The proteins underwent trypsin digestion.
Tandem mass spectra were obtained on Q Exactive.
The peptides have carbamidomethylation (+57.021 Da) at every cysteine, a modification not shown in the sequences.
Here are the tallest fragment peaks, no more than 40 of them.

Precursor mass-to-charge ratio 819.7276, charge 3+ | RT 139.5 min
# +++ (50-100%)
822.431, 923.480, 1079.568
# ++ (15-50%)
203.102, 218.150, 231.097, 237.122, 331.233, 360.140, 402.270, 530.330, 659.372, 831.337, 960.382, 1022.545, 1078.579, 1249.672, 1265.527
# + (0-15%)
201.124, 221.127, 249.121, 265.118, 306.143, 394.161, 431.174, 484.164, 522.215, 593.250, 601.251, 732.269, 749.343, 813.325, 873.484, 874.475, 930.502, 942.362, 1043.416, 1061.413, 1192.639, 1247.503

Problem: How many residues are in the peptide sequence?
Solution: A total of 23 residues.

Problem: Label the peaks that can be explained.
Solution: 218.150 is y2 | 331.233 is y3 | 402.270 is y4 | 530.330 is y5 | 659.372 is y6 | 822.431 is y7 | 923.480 is y8 | 1022.545 is y9 | 1079.568 is y10 | 1192.639 is y11 | 1249.672 is y12 | 231.097 is b2 | 360.140 is b3 | 431.174 is b4 | 732.269 is b7 | 831.337 is b8 | 960.382 is b9 | 1061.413 is b10 | 1265.527 is b12 | 201.124 is y2-NH3 | 813.325 is b8-H2O | 942.362 is b9-H2O | 1043.416 is b10-H2O | 1247.503 is b12-H2O | 203.102 is a2 | 221.127 is internal TF-CO | 237.122 is internal TY-CO | 249.121 is internal TF | 265.118 is internal TY | 306.143 is internal TFG | 394.161 is internal TYE | 522.215 is internal TYEQ

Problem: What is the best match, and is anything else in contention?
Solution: TEEAGDEVETFGLGVTYEQALAK
Confidence: firm, 99%

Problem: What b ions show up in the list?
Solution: b2, b3, b4, b7, b8, b9, b10 and b12.

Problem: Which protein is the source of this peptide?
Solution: Microtubule-associated protein (MAP2, F6Y384, Macaca mulatta), residues 980 to 1002; number of other genes with the same peptide: 1.

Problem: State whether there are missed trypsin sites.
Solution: No, none.

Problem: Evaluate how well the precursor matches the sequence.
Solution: Calculated m/z 819.7271 implies an error of +0.6 ppm.